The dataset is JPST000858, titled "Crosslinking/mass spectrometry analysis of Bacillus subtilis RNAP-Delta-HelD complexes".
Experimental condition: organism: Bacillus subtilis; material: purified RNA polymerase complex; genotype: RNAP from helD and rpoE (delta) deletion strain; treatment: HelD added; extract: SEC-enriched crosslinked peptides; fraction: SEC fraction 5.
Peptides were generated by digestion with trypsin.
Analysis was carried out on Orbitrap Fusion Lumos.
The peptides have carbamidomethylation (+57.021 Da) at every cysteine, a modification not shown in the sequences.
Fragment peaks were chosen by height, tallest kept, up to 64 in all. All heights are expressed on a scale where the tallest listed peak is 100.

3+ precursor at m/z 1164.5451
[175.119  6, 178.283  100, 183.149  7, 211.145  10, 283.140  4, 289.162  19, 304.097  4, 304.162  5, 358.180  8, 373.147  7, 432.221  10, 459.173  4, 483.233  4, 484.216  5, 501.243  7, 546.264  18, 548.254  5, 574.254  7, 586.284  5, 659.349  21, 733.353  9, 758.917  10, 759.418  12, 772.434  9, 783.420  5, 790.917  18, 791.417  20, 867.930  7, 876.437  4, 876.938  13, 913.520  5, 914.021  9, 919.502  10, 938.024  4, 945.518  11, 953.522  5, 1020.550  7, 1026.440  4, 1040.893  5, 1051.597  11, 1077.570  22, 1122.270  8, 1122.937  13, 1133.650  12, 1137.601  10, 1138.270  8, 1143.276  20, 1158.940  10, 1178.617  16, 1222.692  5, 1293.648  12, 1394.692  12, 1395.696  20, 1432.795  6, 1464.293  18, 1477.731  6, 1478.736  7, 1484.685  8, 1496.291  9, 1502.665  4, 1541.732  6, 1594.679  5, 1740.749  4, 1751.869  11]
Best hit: ETGELKEQEVFMGDFPLM[+15.9949]TESGTFIINGAER, 90%
Monoisotopic mass: 3490.6272 Da | Precursor error: -3.9 ppm | Explained intensity: 30% | Cleavages seen: 13 of 30 | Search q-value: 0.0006
Identified fragments: 175.119 (y1); 304.162 (y2); 432.221 (y4); 546.264 (y5); 659.349 (y6); 772.434 (y7); 919.502 (y8); 1020.550 (y9); 1077.570 (y10); 1293.648 (y12); 1394.692 (y13); 1541.732 (y14); 1751.869 (y16); 876.437 (y16++); 1477.731 (y14-CH4SO); 867.930 (y16-NH3++); 304.097 (int. MGD); 358.180 (int. PLM[+15.9949]); 1395.696 (y13 13C); 1478.736 (y14-CH4SO 13C)